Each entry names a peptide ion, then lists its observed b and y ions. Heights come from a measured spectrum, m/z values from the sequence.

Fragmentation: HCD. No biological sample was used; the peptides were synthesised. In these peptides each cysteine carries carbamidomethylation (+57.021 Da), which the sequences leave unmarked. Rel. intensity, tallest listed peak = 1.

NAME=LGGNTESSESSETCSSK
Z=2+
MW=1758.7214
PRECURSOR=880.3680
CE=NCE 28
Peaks
[147.113] 0.11 y1
[234.145] 0.21 y2
[321.177] 0.32 y3
[443.225] 0.24 b5
[481.208] 0.44 y4
[572.267] 0.35 b6
[582.255] 0.48 y5
[659.299] 0.17 b7
[798.330] 0.35 y7
[885.362] 0.64 y8
[1014.404] 0.45 y9
[1101.436] 0.61 y10
[1188.469] 1.00 y11
[1317.511] 0.52 y12

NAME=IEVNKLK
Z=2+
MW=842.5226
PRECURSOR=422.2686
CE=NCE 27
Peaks
[147.113] 0.07 y1
[243.134] 0.49 b2
[260.197] 0.03 y2
[301.205] 0.02 y5++
[365.727] 0.07 y6++
[388.292] 0.04 y3
[456.245] 0.01 b4
[502.335] 0.17 y4
[584.340] 0.07 b5
[601.403] 1.00 y5
[697.424] 0.05 b6
[730.446] 0.74 y6

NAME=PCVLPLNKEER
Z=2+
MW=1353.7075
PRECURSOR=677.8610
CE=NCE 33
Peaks
[175.119] 0.16 y1
[258.091] 0.49 b2
[304.162] 0.08 y2
[357.159] 0.59 b3
[443.243] 0.06 y7++
[470.243] 0.14 b4
[499.785] 0.02 y8++
[561.299] 0.04 y4
[567.296] 0.01 b5
[675.342] 0.03 y5
[788.426] 0.03 y6
[885.479] 1.00 y7
[998.563] 0.30 y8
[1051.560] 0.02 b9
[1097.631] 0.26 y9
[1257.662] 0.08 y10

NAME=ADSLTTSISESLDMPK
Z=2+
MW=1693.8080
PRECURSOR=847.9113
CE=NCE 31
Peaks
[147.113] 0.25 y1
[187.071] 0.19 b2
[244.166] 0.72 y2
[274.103] 0.60 b3
[375.206] 0.40 y3
[387.187] 0.07 b4
[488.235] 0.11 b5
[490.233] 0.25 y4
[603.317] 0.09 y5
[690.349] 0.31 y6
[819.392] 0.20 y7
[906.424] 1.00 y8
[1019.508] 0.33 y9
[1106.540] 0.65 y10
[1207.588] 0.71 y11
[1308.635] 0.57 y12

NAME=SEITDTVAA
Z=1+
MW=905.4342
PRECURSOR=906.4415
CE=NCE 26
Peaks
[217.082] 0.41 b2
[330.166] 0.83 b3
[431.214] 0.68 b4
[546.241] 0.49 b5
[647.288] 1.00 b6
[746.357] 0.81 b7
[817.394] 0.31 b8

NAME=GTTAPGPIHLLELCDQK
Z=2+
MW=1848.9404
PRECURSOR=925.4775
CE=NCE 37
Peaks
[147.113] 0.79 y1
[159.076] 0.24 b2
[260.124] 0.33 b3
[275.171] 0.68 y2
[390.198] 0.52 y3
[550.229] 0.68 y4
[578.295] 0.31 y9++
[663.313] 0.56 y5
[792.356] 0.52 y6
[832.431] 0.25 b9
[905.440] 0.99 y7
[1018.524] 0.74 y8
[1155.583] 1.00 y9
[1187.642] 0.22 b12
[1300.726] 0.18 b13
[1519.794] 0.56 y13

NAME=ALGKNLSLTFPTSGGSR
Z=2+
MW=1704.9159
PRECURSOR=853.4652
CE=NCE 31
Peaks
[175.119] 0.09 y1
[185.128] 0.07 b2
[242.150] 0.02 b3
[262.151] 0.01 y2
[319.172] 0.01 y3
[370.245] 0.10 b4
[376.194] 0.07 y4
[463.226] 0.06 y5
[484.288] 0.26 b5
[564.274] 0.04 y6
[597.372] 0.23 b6
[661.326] 0.83 y7
[684.404] 0.08 b7
[732.894] 0.10 y14++
[761.405] 0.18 y15++
[797.488] 0.07 b8
[808.395] 0.46 y8
[817.947] 0.04 y16++
[898.536] 0.05 b9
[909.442] 0.74 y9
[1022.527] 0.45 y10
[1045.604] 0.08 b10
[1109.559] 1.00 y11
[1222.643] 0.45 y12
[1336.686] 0.58 y13
[1521.802] 0.02 y15

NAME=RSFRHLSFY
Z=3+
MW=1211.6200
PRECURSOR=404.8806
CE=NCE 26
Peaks
[182.081] 0.64 y1
[274.159] 0.01 b4++
[329.150] 0.10 y2
[342.688] 0.09 b5++
[399.230] 0.16 b6++
[442.746] 1.00 b7++
[516.280] 0.94 b8++

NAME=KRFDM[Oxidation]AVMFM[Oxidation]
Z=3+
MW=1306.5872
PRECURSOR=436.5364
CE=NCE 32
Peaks
[166.053] 1.00 y1
[274.153] 0.05 b4++
[285.203] 0.02 b2
[313.122] 0.18 y2
[347.671] 0.02 b5++
[383.189] 0.21 b6++
[432.723] 0.32 b7++
[498.244] 0.05 b8++
[547.299] 0.10 b4
[694.334] 0.07 b5
[765.371] 0.17 b6
[864.440] 0.15 b7
[995.480] 0.13 b8

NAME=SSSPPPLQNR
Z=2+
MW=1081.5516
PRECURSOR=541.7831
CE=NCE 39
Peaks
[175.071] 0.05 b2
[175.119] 0.10 y1
[289.162] 0.04 y2
[314.182] 0.19 y5++
[362.709] 1.00 y6++
[411.235] 0.39 y7++
[417.220] 0.06 y3
[530.305] 0.07 y4
[627.357] 0.79 y5
[724.410] 0.94 y6
[821.463] 0.31 y7
[908.495] 0.07 y8

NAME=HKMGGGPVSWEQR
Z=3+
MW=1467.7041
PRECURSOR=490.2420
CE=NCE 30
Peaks
[175.119] 0.08 y1
[199.104] 0.04 b3++
[256.126] 0.01 b5++
[266.161] 0.04 b2
[284.637] 0.02 b6++
[303.178] 0.17 y2
[309.653] 0.03 y4++
[333.163] 0.54 b7++
[353.169] 0.02 y5++
[382.697] 0.09 b8++
[397.202] 0.02 b3
[426.213] 0.04 b9++
[432.220] 0.25 y3
[451.230] 0.04 y7++
[454.223] 0.01 b4
[511.245] 0.02 b5
[519.253] 0.01 b10++
[568.266] 0.26 b6
[618.299] 0.30 y4
[666.330] 0.02 y12++
[705.331] 1.00 y5
[764.387] 0.06 b8
[804.400] 0.16 y6
[851.419] 0.04 b9
[901.453] 0.02 y7

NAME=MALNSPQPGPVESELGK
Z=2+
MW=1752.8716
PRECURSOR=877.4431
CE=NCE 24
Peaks
[147.113] 0.03 y1
[203.085] 0.14 b2
[204.134] 0.11 y2
[316.169] 0.10 b3
[317.218] 0.06 y3
[430.212] 0.12 b4
[506.769] 0.04 y10++
[517.244] 0.29 b5
[533.293] 0.08 y5
[614.297] 0.03 b6
[619.325] 0.25 y12++
[662.336] 0.06 y6
[662.841] 0.09 y13++
[719.862] 0.08 y14++
[742.355] 0.18 b7
[776.404] 0.12 y15++
[811.923] 0.03 y16++
[839.408] 0.02 b8
[858.457] 0.10 y8
[896.429] 0.04 b9
[915.478] 0.03 y9
[1012.531] 1.00 y10
[1092.551] 0.03 b11
[1140.589] 0.03 y11
[1221.593] 0.04 b12
[1237.642] 0.87 y12
[1324.674] 0.23 y13
[1437.668] 0.02 b14
[1438.717] 0.09 y14
[1550.752] 0.05 b15

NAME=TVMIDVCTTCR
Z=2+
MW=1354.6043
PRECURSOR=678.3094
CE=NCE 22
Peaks
[175.119] 0.01 y1
[201.123] 0.59 b2
[332.164] 0.48 b3
[335.150] 0.05 y2
[436.197] 0.07 y3
[445.248] 0.19 b4
[512.731] 0.05 y8++
[537.245] 0.13 y4
[560.275] 0.12 b5
[578.251] 0.82 y9++
[627.786] 0.03 y10++
[659.343] 0.07 b6
[697.276] 0.48 y5
[796.344] 0.27 y6
[819.374] 0.03 b7
[911.371] 1.00 y7
[1024.455] 0.54 y8
[1155.495] 0.72 y9